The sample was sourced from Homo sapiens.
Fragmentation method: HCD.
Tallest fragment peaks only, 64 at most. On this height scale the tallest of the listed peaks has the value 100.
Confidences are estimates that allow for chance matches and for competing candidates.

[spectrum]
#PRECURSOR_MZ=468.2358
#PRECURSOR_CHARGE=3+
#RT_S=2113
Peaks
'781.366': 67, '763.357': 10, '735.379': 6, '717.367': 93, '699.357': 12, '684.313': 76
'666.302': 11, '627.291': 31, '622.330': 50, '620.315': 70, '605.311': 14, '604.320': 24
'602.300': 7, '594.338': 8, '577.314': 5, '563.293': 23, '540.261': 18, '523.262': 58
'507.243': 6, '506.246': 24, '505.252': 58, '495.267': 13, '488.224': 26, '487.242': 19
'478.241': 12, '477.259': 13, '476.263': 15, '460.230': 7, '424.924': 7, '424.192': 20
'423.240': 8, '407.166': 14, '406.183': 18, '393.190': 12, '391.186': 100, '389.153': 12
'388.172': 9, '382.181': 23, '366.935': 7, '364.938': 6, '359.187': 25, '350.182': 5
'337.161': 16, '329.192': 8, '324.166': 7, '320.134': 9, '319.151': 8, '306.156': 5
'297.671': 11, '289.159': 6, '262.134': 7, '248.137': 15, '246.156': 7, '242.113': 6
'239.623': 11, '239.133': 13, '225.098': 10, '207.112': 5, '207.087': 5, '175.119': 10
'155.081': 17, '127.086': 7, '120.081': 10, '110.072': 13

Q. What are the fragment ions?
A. 175.119 [y1 +R]; 246.156 [y2 +A]; 393.190 [y3 +M[Oxidation]]; 540.261 [y4 +F]; 627.291 [y5 +S]; 684.313 [y6 +G]; 781.366 [y7 +P]; 391.186 [y7(2+)]; 602.300 [y11(2+)]; 337.161 [b3 +QAH]; 424.192 [b4 +S]; 523.262 [b5 +V]; 262.134 [b5(2+)]; 622.330 [b6 +V]; 329.192 [y3-CH4SO]; 476.263 [y4-CH4SO]; 563.293 [y5-CH4SO]; 620.315 [y6-CH4SO]; 666.302 [y6-H2O]; 717.367 [y7-CH4SO]; 763.357 [y7-H2O]; 359.187 [y7-CH4SO(2+)]; 382.181 [y7-H2O(2+)]; 319.151 [b3-H2O]; 320.134 [b3-NH3]; 406.183 [b4-H2O]; 407.166 [b4-NH3]; 505.252 [b5-H2O]; 604.320 [b6-H2O]; 495.267 [a5]; 594.338 [a6]; 127.086 [PG-CO internal]; 155.081 [PG internal]; 207.087 [HS-H2O internal]; 225.098 [HS internal]; 242.113 [PGS internal]; 306.156 [HSV-H2O internal]; 324.166 [HSV internal]; 110.072 [imm. H]; 120.081 [imm. F]

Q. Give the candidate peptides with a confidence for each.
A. QAHSVVPGSFM[Oxidation]AR, 99%

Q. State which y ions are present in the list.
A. y1, y2, y3, y4, y5, y6, y7 and y11.

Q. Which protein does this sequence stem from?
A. GAS2-like protein 1 (GAS2L1, Q99501), residues 88 to 100.

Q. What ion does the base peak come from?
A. Assignment for m/z 391.186: y7(2+), i.e. the last 7 residues (PGSFMAR), charge 2+.